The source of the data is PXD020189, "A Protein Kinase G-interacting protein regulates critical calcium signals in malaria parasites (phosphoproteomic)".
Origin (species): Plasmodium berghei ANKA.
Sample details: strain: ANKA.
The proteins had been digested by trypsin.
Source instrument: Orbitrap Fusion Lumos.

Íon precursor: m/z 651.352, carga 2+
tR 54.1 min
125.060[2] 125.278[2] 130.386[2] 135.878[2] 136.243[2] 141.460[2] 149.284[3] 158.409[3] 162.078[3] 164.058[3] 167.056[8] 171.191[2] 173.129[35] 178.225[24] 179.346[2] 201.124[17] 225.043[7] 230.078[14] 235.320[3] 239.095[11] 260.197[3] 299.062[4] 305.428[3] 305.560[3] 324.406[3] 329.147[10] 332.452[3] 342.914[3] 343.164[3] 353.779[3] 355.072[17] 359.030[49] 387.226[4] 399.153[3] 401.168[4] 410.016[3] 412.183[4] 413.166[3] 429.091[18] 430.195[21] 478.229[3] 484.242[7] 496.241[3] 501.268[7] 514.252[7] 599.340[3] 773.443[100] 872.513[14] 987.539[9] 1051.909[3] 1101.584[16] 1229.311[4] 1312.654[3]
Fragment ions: y2 +LK = 260.197; y7 = 773.443; y7^2+ = 387.226; y8 +V = 872.513; y9 +D = 987.539; y10 +N = 1101.584; b2 +SL = 201.124; b4 +ND = 430.195; b4-H2O = 412.183; b4-NH3 = 413.166; a2 = 173.129; int ND = 230.078; int NDV = 329.147; int LND = 343.164; int PSDT = 401.168; int PSDTL = 514.252
Likeliest peptide: SLNDVPSDTLLK
ID confidence: 90%
Calculated mass: 1300.6874 Da | Intensity explained: 54% | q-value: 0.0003 | Protein match: Lysine decarboxylase, putative (PBANKA_1003400, A0A509AMV6) | Taxon: Plasmodium berghei | Measured neutral mass: 1300.689 Da